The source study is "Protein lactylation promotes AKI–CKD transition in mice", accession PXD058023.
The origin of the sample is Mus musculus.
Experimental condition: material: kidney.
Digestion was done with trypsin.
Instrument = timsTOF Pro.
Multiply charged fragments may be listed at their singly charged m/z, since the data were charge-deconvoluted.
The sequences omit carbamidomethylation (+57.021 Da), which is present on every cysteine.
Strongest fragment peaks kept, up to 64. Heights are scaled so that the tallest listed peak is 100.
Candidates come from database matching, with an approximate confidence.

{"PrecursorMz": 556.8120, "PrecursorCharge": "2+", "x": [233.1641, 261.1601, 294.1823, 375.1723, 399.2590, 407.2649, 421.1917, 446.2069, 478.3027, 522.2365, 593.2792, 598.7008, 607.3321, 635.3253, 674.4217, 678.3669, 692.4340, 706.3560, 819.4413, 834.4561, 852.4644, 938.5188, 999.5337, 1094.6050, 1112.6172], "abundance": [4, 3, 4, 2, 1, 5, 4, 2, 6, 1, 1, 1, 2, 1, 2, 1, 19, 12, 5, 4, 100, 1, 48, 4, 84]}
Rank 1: LFCK[+86.0368]ALFK, probability 90%
Chemical formula: C54H85N11O12S
Explained intensity: 96%
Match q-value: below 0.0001
Protein match: Unconventional myosin-VI (Myo6, Q64331)
Residues: 733-740
Organism: Mus musculus
Precursor neutral mass: 1111.609 Da
Order not shown by the fragments: F7-K8
Assignments:
ion	m/z
y6	852.4644
p	1112.6172
y7	999.5337
y5	692.4340
b5	706.3560
y4	478.3027
y3	407.2649
b6	819.4413
y2	294.1823
b3	421.1917
a2	233.1641
b2	261.1601
int CK[+86.0368]A	446.2069
a4	607.3321
int CK[+86.0368]	375.1723
a5	678.3669
int FCK[+86.0368]A	593.2792
int K[+86.0368]AL	399.2590
b4	635.3253
int FCK[+86.0368]	522.2365